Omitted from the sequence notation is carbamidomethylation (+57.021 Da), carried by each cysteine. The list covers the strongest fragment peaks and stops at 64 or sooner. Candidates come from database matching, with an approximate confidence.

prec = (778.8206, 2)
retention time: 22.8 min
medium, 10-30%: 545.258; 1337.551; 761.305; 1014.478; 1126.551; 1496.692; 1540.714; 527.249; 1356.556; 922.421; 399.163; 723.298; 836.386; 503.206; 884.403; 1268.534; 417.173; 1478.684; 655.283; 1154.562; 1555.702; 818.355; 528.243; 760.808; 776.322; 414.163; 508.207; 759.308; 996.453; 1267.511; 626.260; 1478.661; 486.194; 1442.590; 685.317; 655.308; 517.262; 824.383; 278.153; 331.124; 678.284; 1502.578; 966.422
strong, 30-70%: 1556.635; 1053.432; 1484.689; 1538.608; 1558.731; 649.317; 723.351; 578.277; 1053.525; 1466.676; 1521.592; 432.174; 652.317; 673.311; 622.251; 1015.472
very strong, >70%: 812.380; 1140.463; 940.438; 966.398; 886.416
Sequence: NSSQSSWGTNDDMK, very high, 99%
PTMs: none
Chemical formula: C61H93N19O27S
Calculated mass: 1555.6209 Da
Precursor error: +3.7 ppm
Explained intensity: 28%
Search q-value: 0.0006
Observed mass: 1555.627 Da
Order not fixed by the main ion series: W7-G8, M13-K14
Ions assigned: 278.153 -> y2 | 508.207 -> y4 | 622.251 -> y5 | 723.298 -> y6 | 966.398 -> y8 | 1053.432 -> y9 | 1140.463 -> y10 | 1268.534 -> y11 | 678.284 -> y12^2 | 1442.590 -> y13 | 417.173 -> b4 | 1337.551 -> y12-H2O | 399.163 -> b4-H2O | 486.194 -> b5-H2O | 759.308 -> b7-H2O | 1556.635 -> parent | 331.124 -> int TND

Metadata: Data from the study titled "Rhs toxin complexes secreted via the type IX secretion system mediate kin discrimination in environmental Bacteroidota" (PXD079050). This sample is of Chryseobacterium nematophagum origin. Conditions of this sample: material: culture supernatant (secreted proteins); genotype: wild type; time: overnight culture; extract: TCA precipitation. The proteins were cleaved with trypsin. These spectra were measured on timsTOF HT.